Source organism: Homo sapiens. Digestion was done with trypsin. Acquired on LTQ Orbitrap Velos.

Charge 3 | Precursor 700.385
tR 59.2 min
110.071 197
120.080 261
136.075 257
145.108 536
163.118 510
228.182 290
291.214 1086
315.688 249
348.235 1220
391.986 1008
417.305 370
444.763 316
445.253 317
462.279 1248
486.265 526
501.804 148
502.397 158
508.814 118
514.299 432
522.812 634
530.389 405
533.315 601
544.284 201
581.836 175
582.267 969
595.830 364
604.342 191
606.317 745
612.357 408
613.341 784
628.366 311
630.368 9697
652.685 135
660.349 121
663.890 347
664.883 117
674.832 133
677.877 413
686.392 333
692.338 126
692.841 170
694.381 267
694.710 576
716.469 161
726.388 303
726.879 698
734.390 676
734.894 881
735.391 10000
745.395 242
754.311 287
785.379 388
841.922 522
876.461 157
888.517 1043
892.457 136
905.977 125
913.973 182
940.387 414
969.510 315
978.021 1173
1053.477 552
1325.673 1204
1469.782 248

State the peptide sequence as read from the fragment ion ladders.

The precursor sits at m/z 700.385 with charge 3+, so the neutral mass is 2098.133 Da.

y ladder, starting at 19.018 for water plus a proton, read from the C-terminus:
y1 291.214: +272.196 = K(+144.10)
y2 348.235: +57.021 = G
y3 462.279: +114.044 = N
y4 533.315: +71.036 = A
y5 630.368: +97.053 = P
y6 745.395: +115.027 = D
y7 892.457: +147.062 = F
From: last y ion; to: whole peptide (MH+); difference: 1206.68 = a gap, left open

The b ladder begins at 1.007 (a proton) and is read from the N-terminus:
b1 417.305: +416.298 = K(+144.10) with the terminal +144.10
b2 530.389: +113.084 = L/I
b3 716.469: +186.080 = W
b5 888.517: +172.048 = a gap consistent with D + G
b(n) 1469.782: +581.265 = a gap, left open

Joining the ladders at b 888.517 and y 892.457: 319.17 = a gap consistent with R + Y

Putting the steps together: [iTRAQ4plex]-K[iTRAQ4plex]LW(172.048 Da)(319.17 Da)FDPANGK[iTRAQ4plex]. This is not a full sequence. Each L may be isoleucine.

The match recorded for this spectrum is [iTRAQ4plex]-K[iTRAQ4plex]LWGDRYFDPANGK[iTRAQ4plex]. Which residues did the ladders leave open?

172.048 = GD (calculated 172.048)
319.17 = RY (calculated 319.164)
Calculated mass 2098.133 Da; observed 2098.133 Da.

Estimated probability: 0.99
Labelled peaks: 735.391: b9(2+); 630.368: y5; 462.279: y3; 348.235: y2; 291.214: y1; 888.517: b5; 582.267: int(DRYF); 613.341: y5-NH3; 606.317: y9(2+); 726.879: b9-NH3(2+); 522.812: b6(2+); 533.315: y4; 694.710: p-NH3(3+); 145.108: whole tag; 841.922: y13(2+); 514.299: b6-NH3(2+); 677.877: b8(2+); 530.389: b2; 785.379: y12(2+); 417.305: b1; 595.830: b7-NH3(2+); 445.253: y3-NH3; 444.763: b5(2+); 726.388: b9-H2O(2+); 694.381: p-H2O(3+); 120.080: immonium F; 136.075: immonium Y; 315.688: y5(2+); 1469.782: b9; 745.395: y6; 604.342: b7(2+); 692.841: y11(2+) 13C; 716.469: b3; 502.397: a2; 876.461: b12(2+); 892.457: y7; 692.338: y11(2+)